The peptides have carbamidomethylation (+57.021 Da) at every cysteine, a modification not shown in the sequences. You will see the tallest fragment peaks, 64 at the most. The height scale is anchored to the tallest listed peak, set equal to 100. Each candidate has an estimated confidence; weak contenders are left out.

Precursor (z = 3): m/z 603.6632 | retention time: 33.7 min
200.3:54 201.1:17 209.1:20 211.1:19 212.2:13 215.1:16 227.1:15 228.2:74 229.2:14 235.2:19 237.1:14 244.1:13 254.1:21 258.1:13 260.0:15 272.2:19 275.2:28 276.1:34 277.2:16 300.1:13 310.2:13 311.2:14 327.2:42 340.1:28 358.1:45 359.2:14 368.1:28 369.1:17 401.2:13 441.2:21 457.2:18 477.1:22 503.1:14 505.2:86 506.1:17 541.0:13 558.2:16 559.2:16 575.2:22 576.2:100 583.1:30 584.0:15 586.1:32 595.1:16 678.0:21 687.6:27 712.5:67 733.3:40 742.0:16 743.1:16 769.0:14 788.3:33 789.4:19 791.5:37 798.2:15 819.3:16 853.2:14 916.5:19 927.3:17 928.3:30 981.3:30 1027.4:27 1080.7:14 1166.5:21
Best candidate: NLVQSTSYQTGELIKK - 0.99
Elemental formula: C79H133N21O27
Calculated monoisotopic mass: 1807.9680 Da
Precursor mass error: -0.1 ppm
Backbone bonds with an ion: 8 of 15
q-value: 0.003
Precursor neutral mass: 1807.968 Da
Residues the ladder does not order: N1-L2, S5-T6, S7-Y8, G11-I14
Explained peaks: 275.2 y_2; 687.6 y_6; 788.3 y_7; 916.5 y_8; 1166.5 y_10; 678.0 y_12²⁺; 742.0 y_13²⁺; 791.5 y_14²⁺; 228.2 b_2; 327.2 b_3; 211.1 b_2-NH3; 310.2 b_3-NH3; 200.3 a_2; 789.4 y_7 13C

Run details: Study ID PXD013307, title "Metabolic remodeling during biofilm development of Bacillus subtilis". Sample origin: Bacillus subtilis subsp. subtilis NCIB 3610 = ATCC 6051 = DSM 10. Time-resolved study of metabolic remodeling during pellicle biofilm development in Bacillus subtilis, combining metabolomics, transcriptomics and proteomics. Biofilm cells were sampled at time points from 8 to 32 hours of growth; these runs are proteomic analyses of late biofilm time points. Proteins were digested with trypsin. Fragmented using HCD. Fragments were measured at unit resolution, so match them within 0.5 m/z.